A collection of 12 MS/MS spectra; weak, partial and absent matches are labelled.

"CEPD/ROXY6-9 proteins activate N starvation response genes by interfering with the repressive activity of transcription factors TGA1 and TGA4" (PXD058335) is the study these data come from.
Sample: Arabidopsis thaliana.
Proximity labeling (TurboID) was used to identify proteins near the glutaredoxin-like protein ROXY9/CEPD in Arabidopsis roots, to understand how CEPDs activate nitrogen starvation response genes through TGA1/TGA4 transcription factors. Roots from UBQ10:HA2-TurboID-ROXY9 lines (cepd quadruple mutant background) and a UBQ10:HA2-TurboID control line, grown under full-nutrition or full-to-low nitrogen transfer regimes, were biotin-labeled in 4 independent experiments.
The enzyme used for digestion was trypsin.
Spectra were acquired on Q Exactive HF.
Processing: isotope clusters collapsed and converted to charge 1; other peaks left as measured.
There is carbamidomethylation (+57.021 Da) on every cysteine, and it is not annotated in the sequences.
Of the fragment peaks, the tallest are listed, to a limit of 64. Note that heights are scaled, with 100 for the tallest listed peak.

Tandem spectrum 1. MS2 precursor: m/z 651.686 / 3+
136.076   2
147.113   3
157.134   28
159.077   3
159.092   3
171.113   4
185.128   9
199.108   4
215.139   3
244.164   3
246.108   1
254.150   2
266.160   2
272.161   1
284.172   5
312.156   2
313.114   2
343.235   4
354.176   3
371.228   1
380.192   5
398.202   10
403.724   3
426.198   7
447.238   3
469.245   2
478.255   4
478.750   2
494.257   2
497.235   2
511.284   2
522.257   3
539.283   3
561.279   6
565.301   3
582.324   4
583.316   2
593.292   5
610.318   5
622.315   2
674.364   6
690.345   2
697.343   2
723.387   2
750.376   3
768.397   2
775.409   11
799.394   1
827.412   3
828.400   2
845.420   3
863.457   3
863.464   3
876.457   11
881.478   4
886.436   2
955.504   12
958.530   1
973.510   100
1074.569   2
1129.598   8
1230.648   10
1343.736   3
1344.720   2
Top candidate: ALND[-18.0106]TIITGVPTTINYHK
Match confidence: moderate
Other contenders: ALNDT[-18.0106]IITGVPTTINYHK (very weak)
Localization is not certain.
Fragment ions (top candidate): y1 at 147.113; y2 at 284.172; y3 at 447.238; y4 at 561.279; y5 at 674.364; y6 at 775.409; y7 at 876.457; y8 at 973.510; y10 at 1129.598; y10++ at 565.301; y11 at 1230.648; y12 at 1343.736; b2 at 185.128; b5 at 497.235; b6 at 610.318; b9 at 881.478; y2-H2O at 266.160; y8-H2O at 955.504; y8-H2O++ at 478.255; y8-NH3++ at 478.750; b6-NH3 at 593.292; b9-H2O at 863.464; a2 at 157.134; a6 at 582.324; internal TG at 159.077; internal PT-CO at 171.113; internal PT at 199.108; internal TI at 215.139; internal GVP at 254.150; internal ITG at 272.161; internal D[-18.0106]TI at 312.156; internal ND[-18.0106]T at 313.114; internal ITGV at 371.228; internal LND[-18.0106]T at 426.198; internal PTTINY at 690.345; imm Y at 136.076

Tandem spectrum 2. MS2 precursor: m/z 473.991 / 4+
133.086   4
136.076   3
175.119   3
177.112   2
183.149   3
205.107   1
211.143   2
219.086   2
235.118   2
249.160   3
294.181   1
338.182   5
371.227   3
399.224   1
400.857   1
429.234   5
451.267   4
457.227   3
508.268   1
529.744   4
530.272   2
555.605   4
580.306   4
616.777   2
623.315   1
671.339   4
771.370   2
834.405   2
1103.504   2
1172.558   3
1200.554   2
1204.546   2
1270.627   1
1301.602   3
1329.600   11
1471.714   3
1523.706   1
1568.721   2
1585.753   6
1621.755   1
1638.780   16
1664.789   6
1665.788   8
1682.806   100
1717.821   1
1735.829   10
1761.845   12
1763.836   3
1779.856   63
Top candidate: IPPNSNLVTIPEEIYR + a calcium ion in place of two protons (+37.947 Da) (site open)
Match confidence: strong
Fragment ions: y1 at 175.119; y2 at 338.182; y3 at 451.267; y4 at 580.306; y8++ at 529.744; y10 at 1270.627; y12 at 1471.714; y13 at 1585.753; y14 at 1682.806; y15 at 1779.856; b2 at 211.143; b6 at 623.315; y13-NH3 at 1568.721; y14-H2O at 1664.789; y14-NH3 at 1665.788; y15-H2O at 1761.845; a2 at 183.149; imm Y at 136.076

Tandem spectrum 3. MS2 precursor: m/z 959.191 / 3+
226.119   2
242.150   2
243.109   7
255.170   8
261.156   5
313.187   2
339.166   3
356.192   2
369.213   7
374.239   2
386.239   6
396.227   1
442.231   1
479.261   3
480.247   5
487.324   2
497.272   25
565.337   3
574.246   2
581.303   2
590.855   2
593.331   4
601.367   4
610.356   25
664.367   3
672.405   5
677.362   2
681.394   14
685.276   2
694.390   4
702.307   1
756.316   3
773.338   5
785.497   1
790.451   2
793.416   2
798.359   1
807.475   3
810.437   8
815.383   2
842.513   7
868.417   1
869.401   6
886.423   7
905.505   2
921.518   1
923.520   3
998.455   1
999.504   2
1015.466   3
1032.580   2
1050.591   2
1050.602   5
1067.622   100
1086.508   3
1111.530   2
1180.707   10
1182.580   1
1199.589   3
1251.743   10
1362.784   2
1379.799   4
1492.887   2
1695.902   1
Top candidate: [+27.9949]-LLNQLAEIGNSSDLQALPQGLANLLNK
Match confidence: strong
Fragment ions: y2 at 261.156; y3 at 374.239; y4 at 487.324; y5 at 601.367; y6 at 672.405; y8 at 842.513; y10 at 1067.622; y11 at 1180.707; y11++ at 590.855; y12 at 1251.743; y13 at 1379.799; y14 at 1492.887; b2 at 255.170; b3 at 369.213; b4 at 497.272; b5 at 610.356; b6 at 681.394; b7 at 810.437; b8 at 923.520; y10-NH3 at 1050.591; y13-NH3 at 1362.784; b4-H2O at 479.261; b4-NH3 at 480.247; b5-NH3 at 593.331; b6-NH3 at 664.367; b7-NH3 at 793.416; b8-H2O at 905.505; internal PQ at 226.119; internal QL at 242.150; internal NQ at 243.109; internal QLA at 313.187; internal LNQ at 356.192; internal LPQG at 396.227; internal QLAE at 442.231; internal PQGLAN at 581.303

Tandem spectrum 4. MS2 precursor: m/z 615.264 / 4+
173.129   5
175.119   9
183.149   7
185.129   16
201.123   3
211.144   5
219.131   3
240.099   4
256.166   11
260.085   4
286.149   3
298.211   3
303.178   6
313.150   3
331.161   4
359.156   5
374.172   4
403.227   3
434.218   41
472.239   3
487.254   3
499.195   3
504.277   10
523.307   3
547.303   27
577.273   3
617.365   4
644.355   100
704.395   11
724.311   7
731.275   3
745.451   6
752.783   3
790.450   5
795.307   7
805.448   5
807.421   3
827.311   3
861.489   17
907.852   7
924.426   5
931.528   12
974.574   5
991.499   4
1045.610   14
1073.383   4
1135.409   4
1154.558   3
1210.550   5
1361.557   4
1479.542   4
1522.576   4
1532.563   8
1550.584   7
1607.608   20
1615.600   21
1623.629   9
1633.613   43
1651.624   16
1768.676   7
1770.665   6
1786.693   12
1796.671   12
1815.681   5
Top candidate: EQVFTYVDDPCSATYPLMQR plus a calcium ion in place of two protons (+37.947 Da), site not determined
Match confidence: weak
Fragment ions: y1 at 175.119; y2 at 303.178; y3 at 434.218; y4 at 547.303; y5 at 644.355; y6 at 807.421; b12 at 1479.542; b13 at 1550.584; b14 at 1651.624; y2-NH3 at 286.149; b2-H2O at 240.099; b13-H2O at 1532.563; b14-H2O at 1633.613; b15-H2O at 1796.671; a13 at 1522.576; a14 at 1623.629; internal PL-CO at 183.149; internal PL at 211.144

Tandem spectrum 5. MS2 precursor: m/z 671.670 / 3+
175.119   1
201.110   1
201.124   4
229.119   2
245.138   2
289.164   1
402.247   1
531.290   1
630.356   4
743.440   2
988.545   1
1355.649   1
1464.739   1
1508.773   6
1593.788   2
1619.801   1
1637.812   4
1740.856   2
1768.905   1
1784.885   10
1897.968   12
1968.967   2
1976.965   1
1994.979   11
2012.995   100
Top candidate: DLFEGILQAGSTIVENLR and a calcium ion in place of two protons (+37.947 Da), position not fixed by the fragments
Match confidence: strong
Fragment ions: y1 at 175.119; y3 at 402.247; y4 at 531.290; y5 at 630.356; y6 at 743.440; y9 at 988.545; y15 at 1637.812; y16 at 1784.885; y17 at 1897.968; b2 at 229.119; y15-H2O at 1619.801; a2 at 201.124; precursor at 2012.995

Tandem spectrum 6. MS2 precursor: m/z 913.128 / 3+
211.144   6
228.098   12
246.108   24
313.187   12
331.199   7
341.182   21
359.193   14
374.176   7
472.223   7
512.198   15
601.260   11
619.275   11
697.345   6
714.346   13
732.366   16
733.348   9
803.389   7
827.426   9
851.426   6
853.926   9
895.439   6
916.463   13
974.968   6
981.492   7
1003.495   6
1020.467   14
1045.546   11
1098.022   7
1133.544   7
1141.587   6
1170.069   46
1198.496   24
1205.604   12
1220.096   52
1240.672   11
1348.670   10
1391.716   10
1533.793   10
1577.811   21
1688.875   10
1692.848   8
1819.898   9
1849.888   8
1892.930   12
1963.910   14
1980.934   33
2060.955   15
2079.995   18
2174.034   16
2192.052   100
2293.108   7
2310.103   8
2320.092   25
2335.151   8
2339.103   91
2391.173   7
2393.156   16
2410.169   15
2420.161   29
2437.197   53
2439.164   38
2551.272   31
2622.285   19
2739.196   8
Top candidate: SGTIMELLAEDGKPVSVDTPLFVIAP + a calcium ion in place of two protons (+37.947 Da) (site open)
Match confidence: weak
Fragment ions: y16 at 1692.848; y18 at 1892.930; y19++ at 1003.495; b3 at 246.108; b4 at 359.193; b6 at 619.275; b7 at 732.366; b9 at 916.463; b11 at 1198.496; b21 at 2192.052; b22 at 2339.103; b22++ at 1170.069; b24 at 2551.272; b25 at 2622.285; b3-H2O at 228.098; b4-H2O at 341.182; b5-H2O at 472.223; b6-H2O at 601.260; b7-H2O at 714.346; b8-H2O at 827.426; b19-H2O at 1963.910; b20-H2O at 2060.955; b21-H2O at 2174.034; b23-H2O at 2420.161; a4 at 331.199; internal PL at 211.144; internal IME at 374.176

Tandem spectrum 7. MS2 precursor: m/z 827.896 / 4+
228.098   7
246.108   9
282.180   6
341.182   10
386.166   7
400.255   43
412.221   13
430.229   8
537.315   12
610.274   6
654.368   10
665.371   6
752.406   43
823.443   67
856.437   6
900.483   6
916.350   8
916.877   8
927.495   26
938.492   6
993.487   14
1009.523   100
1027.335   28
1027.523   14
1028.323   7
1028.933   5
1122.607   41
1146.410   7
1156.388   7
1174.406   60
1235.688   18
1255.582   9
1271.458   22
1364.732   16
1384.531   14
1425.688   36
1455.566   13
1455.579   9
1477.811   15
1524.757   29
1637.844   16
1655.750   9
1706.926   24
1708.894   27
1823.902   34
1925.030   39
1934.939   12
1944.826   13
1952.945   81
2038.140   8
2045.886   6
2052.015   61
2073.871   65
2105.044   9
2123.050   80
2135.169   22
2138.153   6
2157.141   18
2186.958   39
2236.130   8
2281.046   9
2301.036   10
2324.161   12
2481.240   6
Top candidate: SNTTYCYDFPLAFGTALELLWASQHPGVK plus a sodium ion in place of a proton (+21.982 Da), site not determined
Match confidence: strong
Fragment ions: y4 at 400.255; y5 at 537.315; y6 at 665.371; y7 at 752.406; y8 at 823.443; y8++ at 412.221; y9 at 1009.523; y10 at 1122.607; y11 at 1235.688; y12 at 1364.732; y13 at 1477.811; y16 at 1706.926; y17++ at 927.495; y18 at 1925.030; y19 at 2038.140; y20 at 2135.169; b8 at 1027.335; b9 at 1174.406; b10 at 1271.458; b11 at 1384.531; b12 at 1455.579; b17 at 1944.826; b18 at 2073.871; b19 at 2186.958; b4-H2O at 386.166; b9-H2O at 1156.388; a9 at 1146.410; a18 at 2045.886; internal PLA at 282.180

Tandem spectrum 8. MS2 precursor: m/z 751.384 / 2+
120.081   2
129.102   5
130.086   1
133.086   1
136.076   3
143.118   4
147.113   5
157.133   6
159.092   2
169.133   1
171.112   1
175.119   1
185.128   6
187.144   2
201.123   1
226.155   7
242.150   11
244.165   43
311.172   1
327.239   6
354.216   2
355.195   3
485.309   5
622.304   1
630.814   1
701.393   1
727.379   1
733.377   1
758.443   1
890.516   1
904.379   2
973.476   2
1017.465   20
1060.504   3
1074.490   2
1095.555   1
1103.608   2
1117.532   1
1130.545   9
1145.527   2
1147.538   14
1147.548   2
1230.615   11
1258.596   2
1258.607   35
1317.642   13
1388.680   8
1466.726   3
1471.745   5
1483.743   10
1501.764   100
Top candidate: LAGISSGFFDLQPK, carrying a sodium ion in place of a proton (+21.982 Da) at an undetermined site
Match confidence: strong
Fragment ions: y1 at 147.113; y2 at 244.165; y4 at 485.309; y8 at 973.476; y9 at 1060.504; y10 at 1147.538; y11++ at 630.814; y12 at 1317.642; y13 at 1388.680; b2 at 185.128; b3 at 242.150; b10 at 1017.465; b11 at 1130.545; b12 at 1258.607; y1-H2O at 129.102; y1-NH3 at 130.086; y2-H2O at 226.155; y3-H2O at 354.216; y3-NH3 at 355.195; y11-NH3++ at 622.304; a2 at 157.133; a12 at 1230.615; precursor at 1501.764; internal GI-CO at 143.118; internal GI at 171.112; internal IS at 201.123; imm F at 120.081

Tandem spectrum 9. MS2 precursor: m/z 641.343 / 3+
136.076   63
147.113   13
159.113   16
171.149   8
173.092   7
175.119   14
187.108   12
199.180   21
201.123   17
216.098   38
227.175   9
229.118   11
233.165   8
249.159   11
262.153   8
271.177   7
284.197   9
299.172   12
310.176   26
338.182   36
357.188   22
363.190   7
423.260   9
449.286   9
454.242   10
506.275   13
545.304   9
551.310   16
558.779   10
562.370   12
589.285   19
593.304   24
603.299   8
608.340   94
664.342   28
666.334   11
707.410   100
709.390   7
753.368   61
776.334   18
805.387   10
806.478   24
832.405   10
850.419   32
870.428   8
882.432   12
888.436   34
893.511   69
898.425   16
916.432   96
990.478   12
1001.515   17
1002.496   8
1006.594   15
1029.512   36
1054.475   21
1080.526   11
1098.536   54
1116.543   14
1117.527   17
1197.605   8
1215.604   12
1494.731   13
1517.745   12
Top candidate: AERPPW[+15.9949]YLSVVGGALYK
Match confidence: moderate
Other contenders: AERPP[+15.9949]WYLSVVGGALYK (very weak)
Localization is not certain.
Fragment ions (top candidate): y1 at 147.113; y2 at 310.176; y3 at 423.260; y6 at 608.340; y7 at 707.410; y8 at 806.478; y9 at 893.511; y10 at 1006.594; b3 at 357.188; b4 at 454.242; b6 at 753.368; b7 at 916.432; b8 at 1029.512; b9 at 1116.543; b9++ at 558.779; b7-H2O at 898.425; b9-H2O at 1098.536; b10-H2O at 1197.605; a2 at 173.092; a7 at 888.436; a8 at 1001.515; internal SV-CO at 159.113; internal SV at 187.108; internal LS at 201.123; internal GGAL at 299.172; imm Y at 136.076

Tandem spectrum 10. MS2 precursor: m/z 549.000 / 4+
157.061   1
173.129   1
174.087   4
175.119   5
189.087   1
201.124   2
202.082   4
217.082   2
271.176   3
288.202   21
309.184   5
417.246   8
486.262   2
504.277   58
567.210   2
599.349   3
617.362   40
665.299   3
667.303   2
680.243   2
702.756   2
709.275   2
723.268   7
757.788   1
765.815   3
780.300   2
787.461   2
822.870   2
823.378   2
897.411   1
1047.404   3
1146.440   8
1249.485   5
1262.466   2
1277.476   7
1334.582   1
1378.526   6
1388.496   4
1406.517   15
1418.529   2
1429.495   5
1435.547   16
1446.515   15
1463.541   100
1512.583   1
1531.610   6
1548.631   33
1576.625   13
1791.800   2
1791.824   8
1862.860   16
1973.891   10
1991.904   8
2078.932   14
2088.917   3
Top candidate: unassigned

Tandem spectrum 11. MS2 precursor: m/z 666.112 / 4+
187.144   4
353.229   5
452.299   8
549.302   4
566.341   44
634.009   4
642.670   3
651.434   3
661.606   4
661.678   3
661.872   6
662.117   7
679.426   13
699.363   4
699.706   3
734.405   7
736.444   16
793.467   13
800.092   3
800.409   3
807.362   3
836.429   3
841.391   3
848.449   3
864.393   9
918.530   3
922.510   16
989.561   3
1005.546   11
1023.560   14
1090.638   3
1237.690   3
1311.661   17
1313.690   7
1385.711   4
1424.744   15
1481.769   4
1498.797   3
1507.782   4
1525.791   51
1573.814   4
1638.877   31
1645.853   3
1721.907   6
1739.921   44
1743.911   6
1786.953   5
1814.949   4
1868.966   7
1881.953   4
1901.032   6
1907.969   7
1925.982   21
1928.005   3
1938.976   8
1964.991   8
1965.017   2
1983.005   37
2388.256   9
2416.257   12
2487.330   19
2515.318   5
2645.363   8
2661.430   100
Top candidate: not identified

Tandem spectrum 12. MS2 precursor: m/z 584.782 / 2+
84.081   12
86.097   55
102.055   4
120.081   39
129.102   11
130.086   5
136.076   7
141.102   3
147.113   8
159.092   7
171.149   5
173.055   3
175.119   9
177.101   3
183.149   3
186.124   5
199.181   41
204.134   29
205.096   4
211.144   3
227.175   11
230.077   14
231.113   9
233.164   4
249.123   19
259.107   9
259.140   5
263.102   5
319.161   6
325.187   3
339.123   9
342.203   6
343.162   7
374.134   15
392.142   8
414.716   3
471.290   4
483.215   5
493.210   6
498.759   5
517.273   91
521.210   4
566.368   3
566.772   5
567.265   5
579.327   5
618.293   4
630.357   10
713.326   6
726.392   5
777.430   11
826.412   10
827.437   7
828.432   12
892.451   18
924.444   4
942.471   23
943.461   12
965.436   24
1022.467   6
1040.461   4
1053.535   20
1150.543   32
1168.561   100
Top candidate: DGGLLMQLDGK, carrying a sodium ion in place of a proton (+21.982 Da) at an undetermined site
Match confidence: strong
Fragment ions: y1 at 147.113; y2 at 204.134; y6 at 713.326; y7 at 826.412; y9++ at 498.759; y10 at 1053.535; b2 at 173.055; b3 at 230.077; b4 at 343.162; b8 at 828.432; b9 at 965.436; b10 at 1022.467; y1-H2O at 129.102; y1-NH3 at 130.086; y2-H2O at 186.124; precursor at 1168.561; imm K-NH3 at 84.081; imm L/I at 86.097